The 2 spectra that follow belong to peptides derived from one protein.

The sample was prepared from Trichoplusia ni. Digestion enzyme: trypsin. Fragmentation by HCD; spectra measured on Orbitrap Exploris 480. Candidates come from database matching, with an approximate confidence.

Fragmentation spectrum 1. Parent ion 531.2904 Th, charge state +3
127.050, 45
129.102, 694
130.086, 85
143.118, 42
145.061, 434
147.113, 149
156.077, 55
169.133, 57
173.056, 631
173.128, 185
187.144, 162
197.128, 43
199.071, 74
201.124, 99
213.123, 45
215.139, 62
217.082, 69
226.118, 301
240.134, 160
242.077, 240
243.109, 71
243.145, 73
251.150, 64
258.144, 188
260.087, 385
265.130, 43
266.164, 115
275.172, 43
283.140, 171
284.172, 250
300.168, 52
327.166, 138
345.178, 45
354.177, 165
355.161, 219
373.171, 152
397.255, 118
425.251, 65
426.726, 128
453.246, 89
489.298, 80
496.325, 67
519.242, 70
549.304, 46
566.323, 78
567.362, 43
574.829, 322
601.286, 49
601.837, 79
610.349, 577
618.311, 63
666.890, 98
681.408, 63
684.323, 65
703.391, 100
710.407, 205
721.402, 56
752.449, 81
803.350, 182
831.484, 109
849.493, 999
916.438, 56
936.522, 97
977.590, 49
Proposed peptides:
#1 [Carbamyl]-ESLAGNKPANAVLHK (0.90)
Explained peaks: 147.113 = y1, 284.172 = y2, 397.255 = y3, 496.325 = y4, 567.362 = y5, 681.408 = y6, 849.493 = y8, 425.251 = y8^2+, 977.590 = y9, 489.298 = y9^2+, 574.829 = y11^2+, 610.349 = y12^2+, 666.890 = y13^2+, 710.407 = y14^2+, 173.056 = b1, 260.087 = b2, 373.171 = b3, 129.102 = y1-H2O, 130.086 = y1-NH3, 601.837 = y12-NH3^2+, 242.077 = b2-H2O, 355.161 = b3-H2O, 145.061 = a1, 345.178 = a3, 173.128 = int. SL-CO, 201.124 = int. SL, 243.109 = int. AGN, 243.145 = int. NK, 251.150 = int. LH, 283.140 = int. PAN, 300.168 = int. GNK, 354.177 = int. PANA, 453.246 = int. PANAV

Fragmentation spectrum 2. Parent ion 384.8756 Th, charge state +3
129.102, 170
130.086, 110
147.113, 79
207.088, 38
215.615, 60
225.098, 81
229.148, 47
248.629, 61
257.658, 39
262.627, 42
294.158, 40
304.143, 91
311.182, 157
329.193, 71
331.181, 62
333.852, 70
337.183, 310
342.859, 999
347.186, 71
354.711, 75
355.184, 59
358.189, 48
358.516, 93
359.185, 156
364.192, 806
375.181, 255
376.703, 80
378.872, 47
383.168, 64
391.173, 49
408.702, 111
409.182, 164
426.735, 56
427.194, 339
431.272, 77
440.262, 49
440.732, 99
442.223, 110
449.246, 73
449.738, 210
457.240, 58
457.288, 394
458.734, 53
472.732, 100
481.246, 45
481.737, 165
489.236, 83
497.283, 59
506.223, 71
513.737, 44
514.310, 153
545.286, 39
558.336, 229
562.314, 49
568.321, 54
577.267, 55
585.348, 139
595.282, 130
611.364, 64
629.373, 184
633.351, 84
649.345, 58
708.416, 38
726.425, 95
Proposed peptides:
#1 HSTTPATPRGK (0.99)
Explained peaks: 147.113 = y1, 457.288 = y4, 229.148 = y4^2+, 558.336 = y5, 629.373 = y6, 726.425 = y7, 225.098 = b2, 427.194 = b4, 262.627 = b5^2+, 595.282 = b6, 129.102 = y1-H2O, 130.086 = y1-NH3, 440.262 = y4-NH3, 611.364 = y6-H2O, 708.416 = y7-H2O, 354.711 = y7-H2O^2+, 207.088 = b2-H2O, 409.182 = b4-H2O, 378.872 = prec-H2O^3+, 311.182 = int. PRG

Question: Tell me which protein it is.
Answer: Chromodomain-helicase-DNA-binding protein Mi-2 homolog isoform X1 (LOC113504594, A0A7E5WPT3).